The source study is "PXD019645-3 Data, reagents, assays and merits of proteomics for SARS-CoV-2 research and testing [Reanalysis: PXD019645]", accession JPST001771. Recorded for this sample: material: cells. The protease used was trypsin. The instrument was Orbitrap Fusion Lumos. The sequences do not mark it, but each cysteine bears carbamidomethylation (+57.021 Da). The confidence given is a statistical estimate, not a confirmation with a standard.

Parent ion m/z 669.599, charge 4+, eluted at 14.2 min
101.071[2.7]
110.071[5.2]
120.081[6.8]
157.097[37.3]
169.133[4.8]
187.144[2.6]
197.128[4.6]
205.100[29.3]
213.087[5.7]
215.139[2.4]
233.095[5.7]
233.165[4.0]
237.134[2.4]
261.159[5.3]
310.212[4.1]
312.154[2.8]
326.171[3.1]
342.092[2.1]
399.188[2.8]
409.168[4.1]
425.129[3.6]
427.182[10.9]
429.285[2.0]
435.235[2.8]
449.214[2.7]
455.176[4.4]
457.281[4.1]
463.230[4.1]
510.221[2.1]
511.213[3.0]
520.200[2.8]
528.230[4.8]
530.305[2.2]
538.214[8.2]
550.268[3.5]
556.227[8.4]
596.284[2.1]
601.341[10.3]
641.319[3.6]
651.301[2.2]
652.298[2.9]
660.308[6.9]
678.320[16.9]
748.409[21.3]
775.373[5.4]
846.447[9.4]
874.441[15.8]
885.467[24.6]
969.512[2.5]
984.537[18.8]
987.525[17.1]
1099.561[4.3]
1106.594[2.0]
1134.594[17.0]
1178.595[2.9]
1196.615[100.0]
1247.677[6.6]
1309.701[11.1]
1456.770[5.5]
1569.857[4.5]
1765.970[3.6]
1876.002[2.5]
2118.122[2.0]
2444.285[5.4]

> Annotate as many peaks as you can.
y4 (530.305) | y5 (601.341) | y6 (748.409) | y7 (885.467) | y8 (984.537) | y9 (1099.561) | y10 (1196.615) | y11 (1309.701) | y12 (1456.770) | y13 (1569.857) | y15 (1765.970) | y18 (2118.122) | b2 (233.095) | y10-18 (1178.595) | a2 (205.100) | int. PV-28 (169.133) | int. PV (197.128) | int. PD (213.087) | int. LF-28 (233.165) | int. VH (237.134) | int. LF (261.159) | int. PVL (310.212) | int. PDV (312.154) | int. PDL (326.171) | int. PDVH (449.214) | int. PVLF (457.281) | int. PDLH (463.230) | int. PDVHF (596.284) | int. PDLHSQ (678.320) | imm(Q) (101.071) | imm(H) (110.071) | imm(F) (120.081)

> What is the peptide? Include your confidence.
TMPDLHSQPVLFIPDVHFANLQR
Certainty: secure

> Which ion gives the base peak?
Ion: y10. m/z: 1196.615. Corresponds to the last 10 residues (PDVHFANLQR), charge 1+.

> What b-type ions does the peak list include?
b2.

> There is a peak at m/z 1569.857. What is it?
m/z 1569.857 is identified as y13, representing the last 13 residues (LFIPDVHFANLQR), charge 1+.